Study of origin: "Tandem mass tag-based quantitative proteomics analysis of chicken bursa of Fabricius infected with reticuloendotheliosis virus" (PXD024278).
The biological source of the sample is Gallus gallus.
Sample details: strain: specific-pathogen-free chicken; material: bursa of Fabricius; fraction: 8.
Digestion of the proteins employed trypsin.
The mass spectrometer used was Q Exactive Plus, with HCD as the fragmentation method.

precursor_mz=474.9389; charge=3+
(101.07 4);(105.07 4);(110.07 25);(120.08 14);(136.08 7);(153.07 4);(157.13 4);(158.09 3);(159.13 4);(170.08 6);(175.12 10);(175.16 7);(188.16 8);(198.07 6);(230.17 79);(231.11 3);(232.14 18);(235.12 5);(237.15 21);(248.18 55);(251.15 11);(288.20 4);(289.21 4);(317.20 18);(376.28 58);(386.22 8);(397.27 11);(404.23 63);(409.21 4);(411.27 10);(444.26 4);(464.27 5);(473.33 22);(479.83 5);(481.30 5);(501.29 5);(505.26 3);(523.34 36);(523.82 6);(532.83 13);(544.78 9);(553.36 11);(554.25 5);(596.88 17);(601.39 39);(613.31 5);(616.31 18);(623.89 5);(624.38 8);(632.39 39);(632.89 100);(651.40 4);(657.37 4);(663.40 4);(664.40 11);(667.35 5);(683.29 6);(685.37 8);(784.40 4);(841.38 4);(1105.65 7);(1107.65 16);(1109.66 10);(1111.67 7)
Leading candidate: (tmt)-SSPPSSQFK(tmt)
Match probability: 0.99
Modified residues: a TMT 6/10/11-plex tag on the N-terminus and a TMT 6/10/11-plex tag on K9
Elemental formula: C58[13C]8H105N13[15N]2O19
Theoretical neutral mass: 1421.7920 Da
Explained intensity: 33%
Cleavages seen: 7 of 8
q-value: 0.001
Protein: Arginyl-tRNA--protein transferase 1 (ATE1, A0A8V0XB35)
Protein positions: 286-294
Taxon: Gallus gallus
Order not shown by the fragments: P4-S5
Peak identities: 230.17: cleaved tag; 404.23: b2; 376.28: y1; 523.34: y2; 317.20: b1; 120.08: imm. F; 685.37: b5; 386.22: b2-H2O; 501.29: b3; 651.40: y3; 289.21: a1; 101.07: imm. Q